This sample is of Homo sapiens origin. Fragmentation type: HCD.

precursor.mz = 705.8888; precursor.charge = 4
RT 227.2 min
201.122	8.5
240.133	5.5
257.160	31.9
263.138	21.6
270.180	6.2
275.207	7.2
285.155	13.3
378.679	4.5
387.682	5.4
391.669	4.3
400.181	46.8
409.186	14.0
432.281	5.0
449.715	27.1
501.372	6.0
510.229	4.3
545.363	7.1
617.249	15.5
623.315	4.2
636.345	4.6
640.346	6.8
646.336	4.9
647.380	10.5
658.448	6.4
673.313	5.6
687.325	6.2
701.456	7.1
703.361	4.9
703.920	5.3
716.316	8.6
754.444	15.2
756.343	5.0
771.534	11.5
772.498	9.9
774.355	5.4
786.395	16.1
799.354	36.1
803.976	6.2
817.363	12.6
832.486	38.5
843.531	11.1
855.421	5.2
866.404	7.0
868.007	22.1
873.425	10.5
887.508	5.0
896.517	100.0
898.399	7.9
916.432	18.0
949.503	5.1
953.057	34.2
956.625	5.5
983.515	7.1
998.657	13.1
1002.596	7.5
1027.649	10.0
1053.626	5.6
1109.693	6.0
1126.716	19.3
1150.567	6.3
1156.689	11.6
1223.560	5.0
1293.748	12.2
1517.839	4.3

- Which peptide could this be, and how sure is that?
  [Carbamyl]-SKDDQVTVIGAGVTLHEALAAAELLKK, probability 99%

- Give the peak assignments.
  201.12 (internal VT), 270.18 (internal VIG), 275.21 (y2), 285.16 (internal GAGV), 400.18 (b7-H2O++), 409.19 (b7++), 449.72 (b8-H2O++), 501.37 (y4), 617.25 (b5), 647.38 (y12++), 701.46 (y6), 703.92 (y13++), 716.32 (b6), 754.44 (y14++), 772.50 (y7), 799.35 (b7-H2O), 803.98 (y15++), 817.36 (b7), 832.49 (y16++), 843.53 (y8), 868.01 (y17++), 887.51 (y18-H2O++), 896.52 (y18++), 916.43 (b8), 953.06 (y19++), 1002.60 (y20++), 1027.65 (y10), 1156.69 (y11), 1293.75 (y12)

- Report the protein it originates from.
  Transketolase (TKT, P29401), residues 498 to 524.

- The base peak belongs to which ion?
  What appears at m/z 896.517 is y18++, namely the last 18 residues (GAGVTLHEALAAAELLKK), charge 2+.